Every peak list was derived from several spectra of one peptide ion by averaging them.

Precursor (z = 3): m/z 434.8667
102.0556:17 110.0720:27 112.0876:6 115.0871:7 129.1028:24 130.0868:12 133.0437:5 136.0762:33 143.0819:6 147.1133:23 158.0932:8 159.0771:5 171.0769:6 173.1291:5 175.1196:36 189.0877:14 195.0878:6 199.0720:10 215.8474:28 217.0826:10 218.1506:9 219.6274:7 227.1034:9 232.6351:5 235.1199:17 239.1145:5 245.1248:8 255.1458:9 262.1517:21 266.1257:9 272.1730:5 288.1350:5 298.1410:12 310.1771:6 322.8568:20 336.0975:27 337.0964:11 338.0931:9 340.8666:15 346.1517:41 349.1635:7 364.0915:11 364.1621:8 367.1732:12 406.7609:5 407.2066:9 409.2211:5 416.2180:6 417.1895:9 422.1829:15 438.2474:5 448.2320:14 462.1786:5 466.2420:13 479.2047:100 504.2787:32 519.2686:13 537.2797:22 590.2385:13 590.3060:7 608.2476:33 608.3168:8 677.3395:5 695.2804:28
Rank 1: AGHTVAASEGC[+57.0215]SR (0.99)
Molecular formula: C50H83N19O20S; Monoisotopic mass: 1301.5782 Da; Share of listed intensity explained: 55%; Bonds covered: 10 of 12; Residues whose order the peaks leave open: A1-H3
Peak assignments: 102.0556 [imm E] | 110.0720 [imm H] | 112.0876 [imm R-NH3] | 115.0871 [int AA-CO] | 133.0437 [imm C(cam)] | 143.0819 [int AA] | 158.0932 [y1-NH3] | 159.0771 [int AS] | 175.1196 [y1] | 189.0877 [int SE-CO] | 195.0878 [int GH] | 199.0720 [int SE-H2O] | 217.0826 [int SE] | 239.1145 [int HT] | 245.1248 [y2-NH3] | 262.1517 [y2] | 266.1257 [b3] | 349.1635 [b4-H2O] | 367.1732 [b4] | 409.2211 [int HTVA] | 422.1829 [y3] | 438.2474 [a5] | 448.2320 [b5-H2O] | 462.1786 [y4-NH3] | 466.2420 [b5] | 479.2047 [y4] | 519.2686 [b6-H2O] | 537.2797 [b6] | 590.2385 [y5-H2O] | 590.3060 [b7-H2O] | 608.2476 [y5] | 608.3168 [b7] | 677.3395 [b8-H2O] | 695.2804 [y6]

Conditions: Biological source: Escherichia coli. The method of fragmentation was HCD.